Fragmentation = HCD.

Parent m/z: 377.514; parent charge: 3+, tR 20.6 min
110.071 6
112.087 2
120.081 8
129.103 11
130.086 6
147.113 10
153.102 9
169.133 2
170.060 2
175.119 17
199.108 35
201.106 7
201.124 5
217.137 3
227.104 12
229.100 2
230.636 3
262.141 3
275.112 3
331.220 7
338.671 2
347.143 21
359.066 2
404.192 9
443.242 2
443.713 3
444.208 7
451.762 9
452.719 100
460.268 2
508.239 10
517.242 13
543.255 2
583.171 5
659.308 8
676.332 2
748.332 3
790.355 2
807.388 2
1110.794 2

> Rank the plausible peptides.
{"PEPMSEERR": "firm"}

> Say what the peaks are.
452.719 is y7²⁺, 199.108 is a2, 175.119 is y1, 517.242 is y8²⁺, 227.104 is b2, 508.239 is y8-H2O²⁺, 404.192 is y6²⁺, 659.308 is y5-NH3, 331.220 is y2, 201.106 is int(PM-CO), 444.208 is y7-NH3²⁺, 230.636 is y3²⁺, 443.713 is y7-H2O²⁺, 338.671 is y5²⁺, 443.242 is y3-NH3, 790.355 is y6-NH3, 229.100 is int(PM), 676.332 is y5, 460.268 is y3, 807.388 is y6, 112.087 is immonium R-NH3

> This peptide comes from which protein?
Hsp70-binding protein 1 (HSPBP1, Q9NZL4), residues 64 to 72.

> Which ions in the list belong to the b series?
b2.

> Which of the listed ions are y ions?
y1, y2, y3, y5, y6, y7 and y8.